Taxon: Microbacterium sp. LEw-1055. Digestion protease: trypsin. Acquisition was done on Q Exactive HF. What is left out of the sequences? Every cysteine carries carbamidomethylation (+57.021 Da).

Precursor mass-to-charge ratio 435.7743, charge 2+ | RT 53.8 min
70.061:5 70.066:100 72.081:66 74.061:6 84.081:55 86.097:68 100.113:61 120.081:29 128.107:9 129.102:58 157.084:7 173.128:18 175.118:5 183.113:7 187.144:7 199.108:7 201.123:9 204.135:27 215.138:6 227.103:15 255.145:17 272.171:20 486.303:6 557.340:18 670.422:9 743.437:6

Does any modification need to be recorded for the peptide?
The answer is no.

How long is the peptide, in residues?
8 residues long.

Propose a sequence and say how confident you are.
1. VTIATLPR: 99%

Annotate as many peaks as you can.
70.066: P immonium
72.081: V immonium
74.061: T immonium
86.097: L/I immonium
173.128: a2
175.118: y1
183.113: b2-H2O
187.144: TI-CO internal
201.123: b2
215.138: TI internal
255.145: y2-NH3
272.171: y2
486.303: y4
557.340: y5
670.422: y6